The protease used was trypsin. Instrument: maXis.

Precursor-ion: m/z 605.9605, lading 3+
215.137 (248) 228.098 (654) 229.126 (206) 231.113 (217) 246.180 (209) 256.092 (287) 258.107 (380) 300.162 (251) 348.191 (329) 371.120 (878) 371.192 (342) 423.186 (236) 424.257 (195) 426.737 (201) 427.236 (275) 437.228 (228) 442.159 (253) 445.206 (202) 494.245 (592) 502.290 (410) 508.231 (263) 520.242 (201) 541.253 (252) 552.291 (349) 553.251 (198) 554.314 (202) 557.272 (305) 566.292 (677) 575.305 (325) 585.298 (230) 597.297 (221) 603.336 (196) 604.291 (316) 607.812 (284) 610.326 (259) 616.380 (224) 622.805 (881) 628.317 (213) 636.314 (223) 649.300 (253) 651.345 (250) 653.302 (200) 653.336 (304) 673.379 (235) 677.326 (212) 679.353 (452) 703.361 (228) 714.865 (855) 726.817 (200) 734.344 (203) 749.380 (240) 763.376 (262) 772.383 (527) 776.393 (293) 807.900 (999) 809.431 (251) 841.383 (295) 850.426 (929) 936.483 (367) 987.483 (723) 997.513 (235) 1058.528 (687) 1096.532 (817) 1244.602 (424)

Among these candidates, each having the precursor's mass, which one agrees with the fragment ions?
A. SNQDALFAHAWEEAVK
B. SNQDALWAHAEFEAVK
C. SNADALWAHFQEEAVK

Which one? C, SNADALWAHFQEEAVK. Matched b and y fragment ions: 3 for A, 2 for B and 13 for C.

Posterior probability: 99%
Ion assignments: y(2) = 246.18, b(3)-NH3 = 256.09, int QE = 258.11, b(4)-NH3 = 371.12, int ADAL = 371.19, b(5)-NH3 = 442.16, y(8)^2 = 494.25, y(5) = 575.31, y(10)^2 = 622.81, y(11)^2 = 679.35, y(6) = 703.36, y(12)^2 = 714.87, y(13)-H2O^2 = 763.38, y(13)^2 = 772.38, y(14)^2 = 807.90, y(7) = 850.43, y(8) = 987.48, y(9) = 1058.53, y(10) = 1244.60